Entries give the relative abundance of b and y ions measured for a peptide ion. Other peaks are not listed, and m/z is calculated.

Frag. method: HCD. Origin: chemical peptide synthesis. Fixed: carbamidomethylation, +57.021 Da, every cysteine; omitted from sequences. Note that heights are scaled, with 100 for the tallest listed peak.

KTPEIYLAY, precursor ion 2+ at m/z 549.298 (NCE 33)
182.08 100% y(1)
230.15 3% b(2)
253.12 39% y(2)
366.20 2% y(3)
366.70 3% b(6)++
456.25 4% b(4)
529.27 1% y(4)
569.33 22% b(5)
732.39 44% b(6)
845.48 28% b(7)
916.51 18% b(8)

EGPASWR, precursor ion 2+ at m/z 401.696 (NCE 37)
175.12 49% y(1)
187.07 2% b(2)
308.66 14% y(5)++
361.20 28% y(2)
448.23 83% y(3)
519.27 100% y(4)
616.32 17% y(5)
673.34 6% y(6)

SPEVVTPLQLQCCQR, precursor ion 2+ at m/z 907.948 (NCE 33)
175.12 4% y(1)
185.09 17% b(2)
314.13 58% b(3)
413.20 41% b(4)
463.21 3% y(3)
512.27 16% b(5)
601.79 6% y(9)++
613.32 6% b(6)
623.24 7% y(4)
652.32 4% y(10)++
751.30 10% y(5)
864.38 15% y(6)
992.44 10% y(7)
1105.52 6% y(8)
1202.58 100% y(9)
1303.62 47% y(10)
1402.69 29% y(11)
1501.76 4% y(12)

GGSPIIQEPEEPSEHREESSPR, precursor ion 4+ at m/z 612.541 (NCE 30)
202.08 6% b(3)
299.14 2% b(4)
412.22 4% b(5)
430.71 1% y(7)++
437.54 30% y(11)+++
446.24 2% y(4)
499.24 10% y(8)++
525.30 3% b(6)
555.92 26% y(14)+++
563.77 3% y(9)++
575.28 3% y(5)
598.93 1% y(15)+++
607.28 10% y(10)++
653.36 1% b(7)
655.81 100% y(11)++
679.32 3% y(17)+++
720.33 24% y(12)++
749.36 10% y(19)+++
782.40 3% b(8)
784.85 11% y(13)++
833.38 65% y(14)++
897.90 17% y(15)++
961.93 8% y(16)++
1018.47 7% y(17)++

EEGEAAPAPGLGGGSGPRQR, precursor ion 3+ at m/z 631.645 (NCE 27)
259.09 4% b(2)
445.16 1% b(4)
569.81 9% y(12)++
587.23 3% b(6)
605.33 2% y(13)++
653.85 100% y(14)++
689.37 24% y(15)++
724.89 23% y(16)++
789.41 2% y(17)++
817.92 19% y(18)++

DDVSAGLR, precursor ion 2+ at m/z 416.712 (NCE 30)
175.12 11% y(1)
231.06 27% b(2)
288.20 18% y(2)
330.13 3% b(3)
345.22 22% y(3)
416.26 31% y(4)
488.20 3% b(5)
503.29 100% y(5)
602.36 46% y(6)
717.39 77% y(7)

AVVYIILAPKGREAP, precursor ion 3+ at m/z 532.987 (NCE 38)
116.07 14% y(1)
171.11 55% b(2)
187.11 3% y(2)
270.18 20% b(3)
329.19 2% y(6)++
377.71 32% y(7)++
413.23 17% y(8)++
469.77 12% y(9)++
526.32 20% y(10)++
529.27 8% y(5)
582.86 17% y(11)++
657.37 12% y(6)
664.39 17% y(12)++
713.92 6% y(13)++
754.42 100% y(7)
825.46 56% y(8)
938.54 56% y(9)
1051.63 26% y(10)
1164.71 8% y(11)

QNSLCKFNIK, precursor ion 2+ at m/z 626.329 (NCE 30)
147.11 100% y(1)
243.11 69% b(2)
260.20 28% y(2)
330.14 14% b(3)
374.24 26% y(3)
405.22 8% y(6)++
443.22 7% b(4)
461.76 7% y(7)++
505.28 31% y(8)++
521.31 40% y(4)
562.30 31% y(9)++
649.40 31% y(5)
809.43 82% y(6)
878.42 7% b(7)
922.52 28% y(7)
992.46 6% b(8)
1105.55 14% b(9)
1123.59 17% y(9)